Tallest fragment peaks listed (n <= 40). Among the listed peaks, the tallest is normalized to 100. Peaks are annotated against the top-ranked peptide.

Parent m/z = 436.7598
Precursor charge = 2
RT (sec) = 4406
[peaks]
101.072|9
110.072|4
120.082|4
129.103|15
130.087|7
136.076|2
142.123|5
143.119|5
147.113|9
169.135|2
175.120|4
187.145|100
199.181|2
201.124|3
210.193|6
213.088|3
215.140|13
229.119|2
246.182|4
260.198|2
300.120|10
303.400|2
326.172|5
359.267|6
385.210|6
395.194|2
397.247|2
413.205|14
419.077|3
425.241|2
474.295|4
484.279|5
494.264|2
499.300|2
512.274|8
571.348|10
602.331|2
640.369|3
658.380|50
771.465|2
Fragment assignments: 147.113 (y1), 246.182 (y2), 359.267 (y3), 474.295 (y4), 571.348 (y5), 658.380 (y6), 771.465 (y7), 215.140 (b2), 129.103 (y1-H2O), 130.087 (y1-NH3), 640.369 (y6-H2O), 187.145 (a2), 201.124 (int IS), 213.088 (int PD), 229.119 (int DL), 300.120 (int SPD), 326.172 (int PDL), 413.205 (int ISPD), 425.241 (int PDLV)
Leading candidate: TISPDLVK
Posterior probability: 0.99
PTMs: none; Formula: C39H69N9O13; Share of listed intensity explained: 77%; Bond coverage: 7 of 7; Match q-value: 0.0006; Source protein: 3-hydroxyisobutyrate dehydrogenase, mitochondrial (Hibadh, Q9V8M5); Observed mass: 871.505 Da; Stretches of unproven order: none

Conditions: The sample was taken from Drosophila melanogaster. Proteolysis was carried out with trypsin. Method used for fragmentation: HCD.